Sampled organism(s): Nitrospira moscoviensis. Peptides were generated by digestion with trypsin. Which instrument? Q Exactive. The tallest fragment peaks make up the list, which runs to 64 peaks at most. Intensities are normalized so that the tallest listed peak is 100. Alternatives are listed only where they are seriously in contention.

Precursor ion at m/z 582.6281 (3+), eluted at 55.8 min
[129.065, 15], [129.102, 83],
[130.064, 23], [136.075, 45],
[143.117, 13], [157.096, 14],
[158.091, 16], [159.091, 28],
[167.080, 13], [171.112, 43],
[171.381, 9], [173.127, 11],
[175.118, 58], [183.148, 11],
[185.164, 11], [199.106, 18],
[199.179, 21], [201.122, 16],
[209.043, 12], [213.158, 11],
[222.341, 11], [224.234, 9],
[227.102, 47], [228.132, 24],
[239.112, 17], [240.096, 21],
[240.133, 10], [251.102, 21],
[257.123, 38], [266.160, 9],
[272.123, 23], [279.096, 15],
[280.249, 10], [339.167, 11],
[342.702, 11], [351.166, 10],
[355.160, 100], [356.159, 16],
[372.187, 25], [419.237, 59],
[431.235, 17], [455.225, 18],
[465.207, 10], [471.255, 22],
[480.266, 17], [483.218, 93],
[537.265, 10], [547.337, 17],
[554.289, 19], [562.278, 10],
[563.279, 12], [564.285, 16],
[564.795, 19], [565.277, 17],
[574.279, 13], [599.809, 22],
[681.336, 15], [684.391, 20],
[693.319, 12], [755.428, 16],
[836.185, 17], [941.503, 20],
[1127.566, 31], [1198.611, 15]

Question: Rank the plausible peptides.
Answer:
1) IGVDYAGEWAHKPFR 99%

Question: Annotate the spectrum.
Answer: 136.075 is imm. Y | 143.117 is a2 | 158.091 is y1-17 | 159.091 is imm. W | 171.112 is b2 | 175.118 is y1 | 272.123 is int. GVD | 342.702 is y5^2 | 419.237 is y3 | 471.255 is y7^2 | 547.337 is y4 | 564.285 is y9^2 | 599.809 is y10^2 | 681.336 is y11^2 | 684.391 is y5 | 755.428 is y6 | 941.503 is y7 | 1127.566 is y9 | 1198.611 is y10

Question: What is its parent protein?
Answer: Putative 3-methyladenine DNA glycosylase (NITMOv2_0567, A0A0K2G7S1), residues 162 to 176.

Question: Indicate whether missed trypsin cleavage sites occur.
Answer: No missed sites.